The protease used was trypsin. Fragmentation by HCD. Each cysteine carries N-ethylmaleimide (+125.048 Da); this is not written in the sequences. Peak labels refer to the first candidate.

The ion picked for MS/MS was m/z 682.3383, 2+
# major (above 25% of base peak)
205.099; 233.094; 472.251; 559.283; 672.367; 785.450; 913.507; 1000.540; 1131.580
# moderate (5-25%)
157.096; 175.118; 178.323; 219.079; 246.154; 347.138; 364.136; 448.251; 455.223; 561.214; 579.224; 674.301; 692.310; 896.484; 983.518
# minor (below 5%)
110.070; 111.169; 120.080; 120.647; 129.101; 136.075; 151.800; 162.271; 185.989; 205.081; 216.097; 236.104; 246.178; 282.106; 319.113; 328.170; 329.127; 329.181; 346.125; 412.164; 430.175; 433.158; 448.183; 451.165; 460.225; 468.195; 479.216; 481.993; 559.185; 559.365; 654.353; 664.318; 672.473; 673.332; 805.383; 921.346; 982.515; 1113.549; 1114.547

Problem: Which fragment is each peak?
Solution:
- y1 +R, 175.118
- y2 +A, 246.154
- y4 +PE, 472.251
- y5 +S, 559.283
- y6 +L, 672.367
- y7 +I, 785.450
- y8 +Q, 913.507
- y9 +S, 1000.540
- y10 +M, 1131.580
- b2 +TM, 233.094
- b3 +M, 364.136
- b4 +S, 451.165
- b5 +Q, 579.224
- b6 +I, 692.310
- y4-NH3, 455.223
- y6-H2O, 654.353
- y6-NH3++, 328.170
- y8-NH3, 896.484
- y8-H2O++, 448.251
- y9-NH3, 983.518
- y10-NH3, 1114.547
- b3-H2O, 346.125
- b4-H2O, 433.158
- b5-H2O, 561.214
- b6-H2O, 674.301
- a2, 205.099
- a6, 664.318
- precursor-H2O++, 673.332
- SQ internal, 216.097
- MS internal, 219.079
- MSQ-H2O internal, 329.127
- SQI internal, 329.181
- MSQ internal, 347.138

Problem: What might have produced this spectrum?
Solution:
  TMMSQILSPEAR	very strong, 99%

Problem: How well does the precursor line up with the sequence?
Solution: The theoretical value, m/z 682.3391, yields a relative error of -1.1 ppm.